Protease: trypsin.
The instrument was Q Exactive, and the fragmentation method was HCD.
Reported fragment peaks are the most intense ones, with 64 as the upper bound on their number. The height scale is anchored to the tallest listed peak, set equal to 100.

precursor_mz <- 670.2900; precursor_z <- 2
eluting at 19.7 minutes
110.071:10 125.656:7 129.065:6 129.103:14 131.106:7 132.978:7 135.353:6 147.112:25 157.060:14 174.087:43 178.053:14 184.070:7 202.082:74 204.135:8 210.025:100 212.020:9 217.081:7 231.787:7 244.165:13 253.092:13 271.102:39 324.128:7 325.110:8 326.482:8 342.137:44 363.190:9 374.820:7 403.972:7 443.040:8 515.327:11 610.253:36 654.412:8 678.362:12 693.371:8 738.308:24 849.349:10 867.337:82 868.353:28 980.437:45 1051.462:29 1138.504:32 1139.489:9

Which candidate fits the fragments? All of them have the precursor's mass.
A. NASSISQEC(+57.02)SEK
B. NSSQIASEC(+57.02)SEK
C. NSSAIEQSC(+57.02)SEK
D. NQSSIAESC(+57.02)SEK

Option C: NSSAIEQSC(+57.02)SEK.

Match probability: 99%
Identified fragments:
- 129.10: y1-H2O+
- 147.11: y1+
- 174.09: a2+
- 184.07: b2-H2O+
- 202.08: b2+
- 217.08: SE internal
- 271.10: b3-H2O+
- 342.14: b4-H2O+
- 363.19: y3+
- 610.25: y5+
- 738.31: y6+
- 849.35: y7-H2O+
- 867.34: y7+
- 980.44: y8+
- 1051.46: y9+
- 1138.50: y10+